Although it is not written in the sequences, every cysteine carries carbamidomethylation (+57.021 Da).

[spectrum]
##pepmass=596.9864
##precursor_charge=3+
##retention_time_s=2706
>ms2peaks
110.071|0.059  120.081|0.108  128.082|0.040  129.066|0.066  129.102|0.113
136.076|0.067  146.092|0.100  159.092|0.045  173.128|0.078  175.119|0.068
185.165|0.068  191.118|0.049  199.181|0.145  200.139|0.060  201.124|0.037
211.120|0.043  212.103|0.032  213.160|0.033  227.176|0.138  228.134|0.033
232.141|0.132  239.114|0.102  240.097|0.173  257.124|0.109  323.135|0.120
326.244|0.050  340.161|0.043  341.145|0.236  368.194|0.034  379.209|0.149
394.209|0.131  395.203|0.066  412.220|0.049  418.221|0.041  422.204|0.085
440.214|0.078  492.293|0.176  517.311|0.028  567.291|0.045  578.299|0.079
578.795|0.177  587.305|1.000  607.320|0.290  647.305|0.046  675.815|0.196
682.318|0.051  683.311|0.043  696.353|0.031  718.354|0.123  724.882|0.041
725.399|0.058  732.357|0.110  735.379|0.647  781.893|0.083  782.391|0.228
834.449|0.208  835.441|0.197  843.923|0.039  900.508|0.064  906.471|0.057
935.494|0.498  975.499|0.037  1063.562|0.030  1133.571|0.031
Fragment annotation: y1+ +R at 175.119 | y5+ at 517.311 | y7+ +HA at 725.399 | y9+ +SY at 975.499 | y11+ +GT at 1133.571 | y11++ at 567.291 | y12++ +C at 647.305 | y13++ +G at 675.815 | y14++ +I at 732.357 | y15++ +V at 781.893 | b2+ +LI at 227.176 | b3+ +V at 326.244 | a2+ at 199.181 | imm(H) at 110.071 | imm(Y) at 136.076
Assignment: LIVIGCGTSYHAAVATR (0.99)
Mods: only the fixed ones | Monoisotopic mass: 1787.9352 Da | Matched intensity: 15% | Bond coverage: 9 of 16

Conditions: The sample is from Mus musculus. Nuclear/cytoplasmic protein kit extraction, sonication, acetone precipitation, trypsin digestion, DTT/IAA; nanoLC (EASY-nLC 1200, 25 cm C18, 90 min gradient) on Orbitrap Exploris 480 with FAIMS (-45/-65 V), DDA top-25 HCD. Proteins were subjected to digestion with trypsin. How were the spectra acquired? On Orbitrap Exploris 480, using HCD.